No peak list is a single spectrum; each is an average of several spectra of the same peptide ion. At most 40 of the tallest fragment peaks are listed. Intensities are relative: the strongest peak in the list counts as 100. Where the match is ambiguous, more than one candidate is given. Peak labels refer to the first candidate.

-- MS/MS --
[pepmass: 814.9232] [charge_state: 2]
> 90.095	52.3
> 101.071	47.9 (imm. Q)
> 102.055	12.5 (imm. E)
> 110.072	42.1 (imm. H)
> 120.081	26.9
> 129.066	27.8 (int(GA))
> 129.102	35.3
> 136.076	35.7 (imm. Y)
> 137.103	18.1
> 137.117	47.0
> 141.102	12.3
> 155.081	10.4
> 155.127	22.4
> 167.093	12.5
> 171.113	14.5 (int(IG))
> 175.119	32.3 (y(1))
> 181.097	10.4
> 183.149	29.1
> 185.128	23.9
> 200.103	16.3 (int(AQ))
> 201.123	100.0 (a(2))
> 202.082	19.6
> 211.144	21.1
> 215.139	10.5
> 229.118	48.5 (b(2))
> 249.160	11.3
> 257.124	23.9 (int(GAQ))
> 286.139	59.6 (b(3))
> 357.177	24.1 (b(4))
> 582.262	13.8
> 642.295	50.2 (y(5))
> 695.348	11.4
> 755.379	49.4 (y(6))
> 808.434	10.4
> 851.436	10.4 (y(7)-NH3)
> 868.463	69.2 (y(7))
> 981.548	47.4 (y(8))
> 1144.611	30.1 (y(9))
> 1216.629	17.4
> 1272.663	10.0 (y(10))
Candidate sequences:
1. DIGAQYIIIGH(cam)SER | 0.80
2. DIGAQYIIIGHSE(cam)R | 0.15
Source protein: Triosephosphate isomerase (tpiA, P0A858); Location: 85-98

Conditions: The biological material was derived from Escherichia coli. The fragments were produced by HCD.